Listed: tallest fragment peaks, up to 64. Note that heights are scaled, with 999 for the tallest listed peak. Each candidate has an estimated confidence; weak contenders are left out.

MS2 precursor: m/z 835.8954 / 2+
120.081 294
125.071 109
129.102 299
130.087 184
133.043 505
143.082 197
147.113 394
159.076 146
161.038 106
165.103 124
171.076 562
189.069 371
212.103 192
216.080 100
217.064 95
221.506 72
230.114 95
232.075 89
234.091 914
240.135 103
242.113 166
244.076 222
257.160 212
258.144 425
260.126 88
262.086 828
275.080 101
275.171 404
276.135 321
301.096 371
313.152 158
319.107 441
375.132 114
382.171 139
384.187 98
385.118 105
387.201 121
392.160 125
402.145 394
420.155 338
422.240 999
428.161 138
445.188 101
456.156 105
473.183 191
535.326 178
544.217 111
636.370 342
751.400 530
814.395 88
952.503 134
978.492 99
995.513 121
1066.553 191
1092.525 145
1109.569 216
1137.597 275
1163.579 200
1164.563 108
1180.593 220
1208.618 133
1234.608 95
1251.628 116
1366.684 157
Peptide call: C[Carbamidomethyl]TGTAANSR[Deamidated]DTIFQK (99%)
Modifications: carbamidomethylation on C1 and citrullination on R9
Elemental formula: C68H111N21O26S
Calculated monoisotopic mass: 1669.7730 Da
Intensity explained: 74%
Bonds covered: 12 of 14
From protein: Protein kinase C delta type (PRKCD, Q05655)
Location: 208-222
Species: Homo sapiens
Precursor neutral mass: 1669.776 Da
Stretches of unproven order: C1-T2, S8-R9
Peak annotations:
immonium F	120.081
y1-H2O	129.102
y1-NH3	130.087
a1	133.043
int. AA	143.082
y1	147.113
int. TG	159.076
int. GTA-H2O	212.103
int. GTA	230.114
a2	234.091
int. TGT-H2O	242.113
b2-H2O	244.076
y2-H2O	257.160
y2-NH3	258.144
int. TGT	260.126
b2	262.086
y2	275.171
int. FQ	276.135
b3-H2O	301.096
b3	319.107
a4	392.160
b4-H2O	402.145
b4	420.155
y3	422.240
b5-H2O	473.183
y4	535.326
b6-H2O	544.217
y5	636.370
y6	751.400
y8-NH3	978.492
y8	995.513
y9-NH3	1092.525
y9	1109.569
y10-NH3	1163.579
y10	1180.593
y11-NH3	1234.608
y11	1251.628

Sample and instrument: Sample: Homo sapiens. The sample: material: colon tissue; method: LC-MS/MS, Q Exactive HF. Proteolysis: trypsin. Frag. method: HCD.